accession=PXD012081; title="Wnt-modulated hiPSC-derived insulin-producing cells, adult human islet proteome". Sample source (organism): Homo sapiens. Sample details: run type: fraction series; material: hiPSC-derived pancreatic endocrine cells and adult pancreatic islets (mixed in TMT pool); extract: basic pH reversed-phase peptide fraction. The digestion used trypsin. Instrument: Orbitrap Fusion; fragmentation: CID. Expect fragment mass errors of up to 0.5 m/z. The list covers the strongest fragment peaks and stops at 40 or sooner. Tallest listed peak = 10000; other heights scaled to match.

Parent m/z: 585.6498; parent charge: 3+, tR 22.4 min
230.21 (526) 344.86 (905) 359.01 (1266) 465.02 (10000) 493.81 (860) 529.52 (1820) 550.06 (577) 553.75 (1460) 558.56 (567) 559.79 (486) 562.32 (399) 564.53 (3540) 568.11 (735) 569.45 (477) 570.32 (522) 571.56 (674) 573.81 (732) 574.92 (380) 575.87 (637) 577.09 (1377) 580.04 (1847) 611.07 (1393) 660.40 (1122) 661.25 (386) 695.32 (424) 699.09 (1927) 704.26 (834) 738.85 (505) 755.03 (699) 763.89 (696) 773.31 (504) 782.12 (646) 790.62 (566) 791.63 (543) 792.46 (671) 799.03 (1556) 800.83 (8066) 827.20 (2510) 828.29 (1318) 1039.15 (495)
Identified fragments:
b2^2+ or b1 359.01
b4^2+ 465.02
b5^2+ 529.52
prec-H2O^3+ 580.04
b6^2+ 611.07
b7^2+ 660.40
y10^2+ 699.09
b8^2+ 704.26
y7 827.20
y7 isotope 828.29
Rank 1: [TMT6plex]-EK[TMT6plex]PDEYVSSSR, 99%
PTMs: a TMT 6/10/11-plex tag on the N-terminus and a TMT 6/10/11-plex tag on K2
Monoisotopic mass: 1753.9252 Da
Cleavages seen: 6 of 10
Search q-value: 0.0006
Protein: BRD4-interacting chromatin-remodeling complex-associated protein (BICRA, Q9NZM4)
Precursor neutral mass: 1753.928 Da